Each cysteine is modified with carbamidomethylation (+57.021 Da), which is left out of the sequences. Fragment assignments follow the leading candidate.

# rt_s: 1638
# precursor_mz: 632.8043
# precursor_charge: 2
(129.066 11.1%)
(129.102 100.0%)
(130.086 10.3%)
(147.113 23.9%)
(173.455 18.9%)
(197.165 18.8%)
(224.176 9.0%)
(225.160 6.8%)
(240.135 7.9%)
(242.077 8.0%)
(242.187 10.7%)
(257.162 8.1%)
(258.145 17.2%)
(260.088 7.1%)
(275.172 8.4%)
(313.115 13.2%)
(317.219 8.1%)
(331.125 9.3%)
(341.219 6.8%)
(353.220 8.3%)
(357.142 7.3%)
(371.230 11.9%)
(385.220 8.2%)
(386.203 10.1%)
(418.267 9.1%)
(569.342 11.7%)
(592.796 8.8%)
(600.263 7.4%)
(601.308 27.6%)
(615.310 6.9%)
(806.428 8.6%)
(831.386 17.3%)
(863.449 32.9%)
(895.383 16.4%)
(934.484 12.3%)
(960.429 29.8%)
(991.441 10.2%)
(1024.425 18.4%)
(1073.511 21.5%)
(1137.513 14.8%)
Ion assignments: 129.07 (b2) | 129.10 (y1-H2O) | 130.09 (y1-NH3) | 147.11 (y1) | 242.08 (GSD-H2O internal) | 260.09 (GSD internal) | 313.12 (b4-H2O) | 317.22 (y3) | 331.13 (b4) | 418.27 (y4) | 806.43 (y8) | 863.45 (y9) | 934.48 (y10)
Potential peptides:
- AGSDAGGTETTAVK [99%]
Precursor error: -0.2 ppm
Intensity explained: 42%
Bonds covered: 7 of 13
Protein: Rubredoxin (bcd, D5RDA0)
Residues: 130-143
Precursor neutral mass: 1263.594 Da
Order not fixed by the main ion series: A1-G2, S3-D4, G7-T10, A12-V13

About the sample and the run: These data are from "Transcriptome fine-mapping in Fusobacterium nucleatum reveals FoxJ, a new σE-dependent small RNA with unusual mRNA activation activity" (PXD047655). Material from Fusobacterium nucleatum subsp. nucleatum ATCC 23726 was analysed. Protein digestion was performed with trypsin. The peptide ions were fragmented by HCD; the mass spectrometer was Orbitrap Fusion.